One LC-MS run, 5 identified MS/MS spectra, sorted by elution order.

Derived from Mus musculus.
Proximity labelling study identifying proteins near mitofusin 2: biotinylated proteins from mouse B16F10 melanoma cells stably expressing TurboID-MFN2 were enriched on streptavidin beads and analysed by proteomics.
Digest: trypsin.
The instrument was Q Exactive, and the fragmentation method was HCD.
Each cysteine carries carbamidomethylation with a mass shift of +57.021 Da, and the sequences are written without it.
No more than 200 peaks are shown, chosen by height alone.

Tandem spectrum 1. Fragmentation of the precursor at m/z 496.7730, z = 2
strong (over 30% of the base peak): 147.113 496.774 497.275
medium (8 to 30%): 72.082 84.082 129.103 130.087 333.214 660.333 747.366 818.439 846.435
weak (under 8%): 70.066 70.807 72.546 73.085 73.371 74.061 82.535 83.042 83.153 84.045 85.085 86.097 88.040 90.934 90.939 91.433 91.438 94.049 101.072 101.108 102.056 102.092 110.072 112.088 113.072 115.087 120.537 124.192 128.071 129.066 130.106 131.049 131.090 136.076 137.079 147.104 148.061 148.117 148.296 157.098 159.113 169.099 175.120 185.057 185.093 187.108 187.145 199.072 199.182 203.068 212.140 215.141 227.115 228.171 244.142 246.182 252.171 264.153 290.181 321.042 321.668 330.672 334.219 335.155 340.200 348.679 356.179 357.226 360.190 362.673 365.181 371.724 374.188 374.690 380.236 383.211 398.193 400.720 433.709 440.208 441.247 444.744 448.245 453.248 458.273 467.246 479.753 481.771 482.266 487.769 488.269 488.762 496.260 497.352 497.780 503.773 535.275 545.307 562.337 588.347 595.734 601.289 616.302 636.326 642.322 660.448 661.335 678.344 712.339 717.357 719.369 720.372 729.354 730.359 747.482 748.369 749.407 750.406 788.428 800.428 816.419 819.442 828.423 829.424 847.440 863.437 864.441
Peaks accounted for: y1 = 147.113; y2 = 246.182; y3 = 333.214; y4 = 448.245; y5 = 535.275; y6 = 636.326; y7 = 749.407; b2 = 244.142; b3 = 357.226; b4 = 458.273; b5 = 545.307; b6 = 660.333; b6++ = 330.672; b7 = 747.366; b7++ = 374.188; b8 = 846.435; y1-H2O = 129.103; y1-NH3 = 130.087; y2-H2O = 228.171; y8-NH3++ = 444.744; b2-NH3 = 227.115; b3-NH3 = 340.200; b4-NH3 = 441.247; b5-H2O++ = 264.153; b6-H2O = 642.322; b6-H2O++ = 321.668; b7-H2O = 729.354; b7-H2O++ = 365.181; b8-H2O = 828.423; a7 = 719.369; a8 = 818.439; parent-H2O++ = 487.769; parent++ = 496.774; int SV-CO = 159.113; int SV-H2O = 169.099; int SD-H2O = 185.057; int SV = 187.108; int LT-CO = 187.145; int SD = 203.068; int LT = 215.141; immonium V = 72.082; immonium T = 74.061; immonium K-NH3 = 84.082; immonium L/I = 86.097; immonium D = 88.040; immonium K = 101.108; immonium R-NH3 = 112.088; immonium V iso1 = 73.085; immonium K-NH3 iso1 = 85.085; y1-H2O iso1 = 130.106; y1-NH3 iso1 = 131.090; y1 iso1 = 148.117; y3 iso1 = 334.219; b7++ iso1 = 374.690; parent-H2O++ iso1 = 488.269; parent++ iso1 = 497.275; parent++ iso2 = 497.780; b6 iso1 = 661.335; a7 iso1 = 720.372; b7-H2O iso1 = 730.359; b7 iso1 = 748.369; y7 iso1 = 750.406; a8 iso1 = 819.442; b8-H2O iso1 = 829.424; b8 iso1 = 847.440
Putative peptide: SRLTSDSVK (firm, 99%)
Calculated mass: 991.5298 Da
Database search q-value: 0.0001

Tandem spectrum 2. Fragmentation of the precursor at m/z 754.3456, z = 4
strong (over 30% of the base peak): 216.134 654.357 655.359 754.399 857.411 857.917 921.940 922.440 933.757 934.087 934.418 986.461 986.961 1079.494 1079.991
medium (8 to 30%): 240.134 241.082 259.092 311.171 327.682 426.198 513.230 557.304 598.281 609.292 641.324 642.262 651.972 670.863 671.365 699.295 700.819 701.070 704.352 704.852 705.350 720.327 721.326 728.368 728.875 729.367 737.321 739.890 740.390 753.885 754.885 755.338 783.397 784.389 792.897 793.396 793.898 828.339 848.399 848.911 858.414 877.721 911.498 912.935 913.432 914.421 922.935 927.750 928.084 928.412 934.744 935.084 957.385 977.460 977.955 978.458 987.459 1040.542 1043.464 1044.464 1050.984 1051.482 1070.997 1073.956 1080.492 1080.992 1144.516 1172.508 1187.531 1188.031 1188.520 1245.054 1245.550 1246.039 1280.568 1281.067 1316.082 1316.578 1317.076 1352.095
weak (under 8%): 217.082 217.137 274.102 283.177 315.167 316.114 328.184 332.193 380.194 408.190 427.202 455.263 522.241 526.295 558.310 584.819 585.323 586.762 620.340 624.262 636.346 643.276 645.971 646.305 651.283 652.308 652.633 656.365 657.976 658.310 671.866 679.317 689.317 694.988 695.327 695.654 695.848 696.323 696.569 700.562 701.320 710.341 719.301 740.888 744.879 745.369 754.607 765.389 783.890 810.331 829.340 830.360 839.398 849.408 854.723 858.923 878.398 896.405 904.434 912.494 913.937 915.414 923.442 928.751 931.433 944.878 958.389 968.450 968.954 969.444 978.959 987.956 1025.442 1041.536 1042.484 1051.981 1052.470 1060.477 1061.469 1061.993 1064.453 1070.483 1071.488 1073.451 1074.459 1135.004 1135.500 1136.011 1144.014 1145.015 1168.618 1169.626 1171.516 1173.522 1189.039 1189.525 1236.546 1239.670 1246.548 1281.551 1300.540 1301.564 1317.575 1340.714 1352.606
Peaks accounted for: y3 = 332.193; y5 = 557.304; y6 = 654.357; y6++ = 327.682; y7 = 783.397; y8 = 911.498; y9 = 1040.542; y10++ = 584.819; y11 = 1239.670; y11++ = 620.340; y12 = 1340.714; y12++ = 670.863; y14++ = 792.897; y16++ = 921.940; y17++ = 986.461; y17+++ = 657.976; y18++ = 1050.984; y19++ = 1079.494; y20++ = 1144.014; y21++ = 1187.531; y22++ = 1245.054; y22+++ = 830.360; y23++ = 1280.568; y24++ = 1316.082; y24+++ = 877.721; y26+++ = 933.757; y26++++ = 700.562; b2 = 216.134; b5 = 455.263; b6 = 526.295; b7 = 641.324; b10 = 914.421; b11 = 1043.464; b11++ = 522.241; b12 = 1172.508; b12++ = 586.762; b13++ = 651.283; y3-NH3 = 315.167; y7-H2O = 765.389; y14-NH3++ = 784.389; y15-NH3++ = 848.911; y16-H2O++ = 912.935; y16-NH3++ = 913.432; y17-H2O++ = 977.460; y17-NH3++ = 977.955; y19-H2O++ = 1070.483; y20-H2O++ = 1135.004; y20-NH3++ = 1135.500; b8-H2O = 710.341; b9-H2O = 839.398; b10-H2O = 896.405; b11-H2O++ = 513.230; a12 = 1144.516; int SE = 217.082; int PAA = 240.134; int EE-H2O = 241.082; int EE = 259.092; int ADS = 274.102; int PAAA = 311.171; int EGE = 316.114; int PAAAD = 426.198; b2 iso1 = 217.137; y6++ iso1 = 328.184; int PAAAD iso1 = 427.202; y5 iso1 = 558.310; y10++ iso1 = 585.323; y6 iso1 = 655.359; y6 iso2 = 656.365; y17+++ iso1 = 658.310; y12++ iso1 = 671.365; y12++ iso2 = 671.866; y26++++ iso1 = 700.819; y26++++ iso2 = 701.070; y26++++ iso3 = 701.320; y14++ iso1 = 793.396; y14++ iso2 = 793.898; y15-NH3++ iso1 = 849.408; y8 iso1 = 912.494; y16-NH3++ iso1 = 913.937; y16++ iso1 = 922.440; y16++ iso2 = 922.935; y16++ iso3 = 923.442; y26+++ iso1 = 934.087; y26+++ iso2 = 934.418; y26+++ iso3 = 934.744; y17-NH3++ iso1 = 978.458; y17-NH3++ iso2 = 978.959; y17++ iso1 = 986.961; y17++ iso2 = 987.459; y17++ iso3 = 987.956; y9 iso1 = 1041.536; b11 iso1 = 1044.464; y18++ iso1 = 1051.482; y18++ iso2 = 1051.981; y19++ iso1 = 1079.991; y19++ iso2 = 1080.492; y19++ iso3 = 1080.992; y20-NH3++ iso1 = 1136.011; b12 iso1 = 1173.522; y21++ iso1 = 1188.031; y22++ iso1 = 1245.550; y23++ iso1 = 1281.067; y24++ iso1 = 1316.578; y24++ iso2 = 1317.076; y24++ iso3 = 1317.575
Putative peptide: SKPAAADSEGEEEEEDTAKEKEPPQQGK (firm, 99%)
Calculated mass: 3013.3636 Da
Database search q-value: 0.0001
Organism: Mus musculus

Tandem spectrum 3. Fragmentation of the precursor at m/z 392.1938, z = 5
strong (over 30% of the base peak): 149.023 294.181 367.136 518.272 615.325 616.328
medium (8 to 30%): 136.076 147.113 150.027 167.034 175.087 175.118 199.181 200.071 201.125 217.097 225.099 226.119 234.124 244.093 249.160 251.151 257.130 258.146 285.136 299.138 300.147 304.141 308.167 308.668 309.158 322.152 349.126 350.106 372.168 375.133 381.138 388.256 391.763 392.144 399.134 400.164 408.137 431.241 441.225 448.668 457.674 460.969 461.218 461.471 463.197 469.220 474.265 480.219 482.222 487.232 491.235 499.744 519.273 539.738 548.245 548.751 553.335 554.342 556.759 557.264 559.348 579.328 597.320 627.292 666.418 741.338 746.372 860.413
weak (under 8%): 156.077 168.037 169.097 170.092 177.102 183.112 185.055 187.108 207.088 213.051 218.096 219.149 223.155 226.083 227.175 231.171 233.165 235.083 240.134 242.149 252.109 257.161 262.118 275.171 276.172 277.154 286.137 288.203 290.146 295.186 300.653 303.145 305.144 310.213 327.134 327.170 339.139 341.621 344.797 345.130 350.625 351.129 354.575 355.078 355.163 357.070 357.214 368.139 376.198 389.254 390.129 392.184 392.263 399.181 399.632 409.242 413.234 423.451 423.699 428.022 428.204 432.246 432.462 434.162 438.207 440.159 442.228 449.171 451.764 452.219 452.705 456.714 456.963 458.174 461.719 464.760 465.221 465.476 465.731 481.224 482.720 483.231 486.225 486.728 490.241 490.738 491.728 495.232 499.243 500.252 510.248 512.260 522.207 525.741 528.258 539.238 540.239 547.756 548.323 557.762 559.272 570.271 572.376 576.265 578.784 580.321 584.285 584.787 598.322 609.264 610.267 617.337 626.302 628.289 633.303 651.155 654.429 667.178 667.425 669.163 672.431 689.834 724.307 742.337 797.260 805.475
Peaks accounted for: y1 = 147.113; y2 = 294.181; y3 = 431.241; y4 = 518.272; y5 = 615.325; y5++ = 308.167; y6 = 746.372; y7 = 860.413; y8++ = 495.232; y9++ = 559.272; y11++ = 689.834; b5++ = 290.146; y2-H2O = 276.172; y2-NH3 = 277.154; y5-H2O = 597.320; y8-H2O++ = 486.225; a2 = 187.108; int PSH-H2O = 304.141; int PSH = 322.152; int DNH = 367.136; int SHF = 372.168; int ENM = 375.133; int PSHF = 469.220; int DNHL = 480.219; int NHLF = 512.260; y2 iso1 = 295.186; int PSH-H2O iso1 = 305.144; y5++ iso1 = 308.668; int DNH iso1 = 368.139; y3 iso1 = 432.246; int DNHL iso1 = 481.224; y8-H2O++ iso1 = 486.728; y4 iso1 = 519.273; y5-H2O iso1 = 598.322; y5 iso1 = 616.328; y5 iso2 = 617.337
Putative peptide: VDNHLFNKENMPSHFK (firm, 99%)
Calculated mass: 1955.9312 Da
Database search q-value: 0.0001
Organism: Mus musculus

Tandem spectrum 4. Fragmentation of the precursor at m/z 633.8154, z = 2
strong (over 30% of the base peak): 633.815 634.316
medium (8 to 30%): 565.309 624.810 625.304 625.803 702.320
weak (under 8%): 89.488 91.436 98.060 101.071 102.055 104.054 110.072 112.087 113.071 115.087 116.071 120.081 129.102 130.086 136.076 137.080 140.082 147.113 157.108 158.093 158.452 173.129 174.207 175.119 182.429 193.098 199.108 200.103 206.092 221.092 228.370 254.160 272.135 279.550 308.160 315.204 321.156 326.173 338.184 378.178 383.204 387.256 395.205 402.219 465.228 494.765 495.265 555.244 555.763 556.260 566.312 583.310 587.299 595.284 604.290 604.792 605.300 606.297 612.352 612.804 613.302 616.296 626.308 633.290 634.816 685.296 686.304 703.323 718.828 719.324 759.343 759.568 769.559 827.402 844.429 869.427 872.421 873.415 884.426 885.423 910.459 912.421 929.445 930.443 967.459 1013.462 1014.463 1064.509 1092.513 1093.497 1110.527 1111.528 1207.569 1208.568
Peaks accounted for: y1 = 175.119; y2 = 338.184; y3 = 395.205; y5 = 565.309; y7 = 827.402; y8 = 884.426; y9 = 1013.462; y10 = 1110.527; y10++ = 555.763; b2 = 254.160; b3 = 383.204; b5 = 587.299; b6 = 702.320; b7 = 759.343; b8 = 872.421; b9 = 929.445; b9++ = 465.228; b10 = 1092.513; y1-H2O = 157.108; y1-NH3 = 158.093; y2-NH3 = 321.156; y3-NH3 = 378.178; y10-NH3 = 1093.497; b6-NH3 = 685.296; b9-NH3 = 912.421; a8 = 844.429; a10 = 1064.509; parent-H2O++ = 624.810; parent-NH3++ = 625.304; parent++ = 633.815; int GY-CO = 193.098; int GY = 221.092; immonium E = 102.055; immonium R-NH3 = 112.087; immonium F = 120.081; immonium Y = 136.076; immonium Y iso1 = 137.080; y10++ iso1 = 556.260; y5 iso1 = 566.312; parent-NH3++ iso1 = 625.803; parent-NH3++ iso2 = 626.308; parent++ iso1 = 634.316; parent++ iso2 = 634.816; b6-NH3 iso1 = 686.304; b6 iso1 = 703.323; y8 iso1 = 885.423; b9 iso1 = 930.443; y9 iso1 = 1014.463; y10 iso1 = 1111.528
Putative peptide: RPEGFDGLGYR (firm, 99%)
Calculated mass: 1265.6153 Da
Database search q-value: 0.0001
Organism: Mus musculus

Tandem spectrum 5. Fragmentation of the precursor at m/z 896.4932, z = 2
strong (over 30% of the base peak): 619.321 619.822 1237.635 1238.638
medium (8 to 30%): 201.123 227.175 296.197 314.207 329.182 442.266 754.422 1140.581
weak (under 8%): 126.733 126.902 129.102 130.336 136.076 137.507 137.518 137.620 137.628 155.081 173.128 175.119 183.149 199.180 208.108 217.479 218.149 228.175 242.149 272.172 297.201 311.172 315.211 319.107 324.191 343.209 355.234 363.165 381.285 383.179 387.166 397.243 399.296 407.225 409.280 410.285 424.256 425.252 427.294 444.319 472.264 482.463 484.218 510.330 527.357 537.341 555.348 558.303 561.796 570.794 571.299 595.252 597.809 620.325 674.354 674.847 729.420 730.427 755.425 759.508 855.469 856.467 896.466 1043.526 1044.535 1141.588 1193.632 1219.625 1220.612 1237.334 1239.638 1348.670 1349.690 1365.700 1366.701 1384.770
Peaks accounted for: y1 = 175.119; y2 = 272.172; y3 = 343.209; y5 = 558.303; y7 = 754.422; y8 = 855.469; y10 = 1043.526; y11 = 1140.581; y11++ = 570.794; y12 = 1237.635; y12++ = 619.321; y13 = 1365.700; b2 = 227.175; b3 = 314.207; b4 = 427.294; b5 = 555.348; y12-H2O = 1219.625; y12-NH3 = 1220.612; y13-NH3 = 1348.670; b3-H2O = 296.197; b4-H2O = 409.280; b5-H2O = 537.341; a2 = 199.180; a4 = 399.296; a5 = 527.357; int PG = 155.081; int LS-CO = 173.128; int LS = 201.123; int LQ = 242.149; int SLQ-H2O = 311.172; int SLQ = 329.182; int LSLQ = 442.266; b3-H2O iso1 = 297.201; b3 iso1 = 315.211; b4-H2O iso1 = 410.285; y11++ iso1 = 571.299; y12++ iso1 = 619.822; y12++ iso2 = 620.325; y7 iso1 = 755.425; y8 iso1 = 856.467; y10 iso1 = 1044.535; y11 iso1 = 1141.588; y12 iso1 = 1238.638; y12 iso2 = 1239.638; y13 iso1 = 1366.701
Putative peptide: LLSLQPPGMTPVSQAPR (firm, 99%)
Calculated mass: 1790.9713 Da
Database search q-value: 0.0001
Organism: Mus musculus